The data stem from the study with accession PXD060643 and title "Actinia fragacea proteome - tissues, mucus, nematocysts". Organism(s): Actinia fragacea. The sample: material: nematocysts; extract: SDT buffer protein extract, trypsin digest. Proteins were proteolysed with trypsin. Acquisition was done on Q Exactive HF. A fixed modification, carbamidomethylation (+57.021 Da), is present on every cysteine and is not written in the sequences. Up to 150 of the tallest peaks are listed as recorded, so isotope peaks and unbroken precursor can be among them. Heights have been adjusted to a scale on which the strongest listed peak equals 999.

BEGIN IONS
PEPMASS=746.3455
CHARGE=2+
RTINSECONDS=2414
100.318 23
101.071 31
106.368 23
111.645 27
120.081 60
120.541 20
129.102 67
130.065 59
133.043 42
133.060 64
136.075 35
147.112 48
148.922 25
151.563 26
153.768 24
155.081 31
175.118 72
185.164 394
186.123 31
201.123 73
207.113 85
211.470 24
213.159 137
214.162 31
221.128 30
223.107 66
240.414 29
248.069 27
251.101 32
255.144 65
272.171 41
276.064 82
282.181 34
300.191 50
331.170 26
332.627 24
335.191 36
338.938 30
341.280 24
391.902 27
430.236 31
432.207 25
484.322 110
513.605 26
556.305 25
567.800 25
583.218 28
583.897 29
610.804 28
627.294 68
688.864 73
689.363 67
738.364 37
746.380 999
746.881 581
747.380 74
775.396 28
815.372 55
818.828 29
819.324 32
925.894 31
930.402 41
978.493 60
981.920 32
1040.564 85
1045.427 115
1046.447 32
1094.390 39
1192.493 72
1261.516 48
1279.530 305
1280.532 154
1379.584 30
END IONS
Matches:
* IVSFDDSTYETSK	99%
Mods: none
Monoisotopic mass: 1490.6777 Da
Mass error: -0.8 ppm
Bond coverage: 8 of 12
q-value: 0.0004
From protein: Nuclear pore membrane glycoprotein 210-like (LOC116290837, A0A6P8HDP3)
Position in protein: 190-202
Observed mass: 1490.676 Da
Residues the ladder does not order: I1-V2, S7-T8, Y9-E10, T11-S12
Labelled peaks:
* 120.081 = imm. F
* 129.102 = y1-18
* 136.075 = imm. Y
* 147.112 = y1
* 185.164 = a2
* 213.159 = b2
* 214.162 = b2 isotope
* 282.181 = b3-18
* 300.191 = b3
* 335.191 = y3
* 627.294 = y5
* 815.372 = y7
* 930.402 = y8
* 1045.427 = y9
* 1192.493 = y10
* 1261.516 = y11-18
* 1279.530 = y11
* 1280.532 = y11 isotope